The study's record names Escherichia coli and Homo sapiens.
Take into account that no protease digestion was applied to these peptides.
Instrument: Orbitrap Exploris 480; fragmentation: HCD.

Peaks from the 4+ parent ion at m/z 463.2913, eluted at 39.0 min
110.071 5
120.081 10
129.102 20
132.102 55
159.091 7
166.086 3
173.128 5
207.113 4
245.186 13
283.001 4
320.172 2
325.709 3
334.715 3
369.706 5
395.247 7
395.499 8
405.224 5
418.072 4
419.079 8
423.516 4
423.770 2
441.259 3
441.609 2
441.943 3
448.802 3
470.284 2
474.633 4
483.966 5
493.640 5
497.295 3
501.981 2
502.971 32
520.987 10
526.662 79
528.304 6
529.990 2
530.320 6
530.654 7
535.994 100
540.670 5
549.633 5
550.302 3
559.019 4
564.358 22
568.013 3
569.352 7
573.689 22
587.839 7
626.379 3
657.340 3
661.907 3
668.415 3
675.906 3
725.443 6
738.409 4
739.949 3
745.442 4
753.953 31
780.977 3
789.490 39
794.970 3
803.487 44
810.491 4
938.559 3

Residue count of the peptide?
The peptide has 17 residues.

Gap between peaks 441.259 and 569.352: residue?
The gap equals 128.093 and corresponds to lysine (K), which has a residue mass of 128.095.

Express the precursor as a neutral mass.
Mass (neutral) 1849.136 Da, computed as (m/z − 1.00728) × 4.

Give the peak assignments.
132.102 [y1 +L]; 245.186 [y2 +L]; 441.259 [b4]; 569.352 [b5 +K]; 668.415 [b6 +V]; 334.715 [b6²⁺]; 725.443 [b7 +G]; 626.379 [b11²⁺]; 675.906 [b12²⁺ +V]; 483.966 [b13³⁺ +V]; 753.953 [b14²⁺ +G]; 502.971 [b14³⁺]; 803.487 [b15²⁺ +V]; 535.994 [b15³⁺]; 573.689 [b16³⁺ +L]; 325.709 [b6-H2O²⁺]; 745.442 [b14-NH3²⁺]; 794.970 [b15-NH3²⁺]

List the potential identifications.
- NRIGKVGNQKRVVGVLL, confident, 99%

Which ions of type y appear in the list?
y1 and y2.

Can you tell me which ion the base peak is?
The annotation at m/z 535.994 is b15³⁺, which stands for the first 15 residues (NRIGKVGNQKRVVGV), charge 3+.

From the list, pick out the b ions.
b4, b5, b6, b7, b11, b12, b13, b14, b15 and b16.

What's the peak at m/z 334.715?
The ion observed at m/z 334.715 is b6²⁺. It represents the first 6 residues (NRIGKV), charge 2+.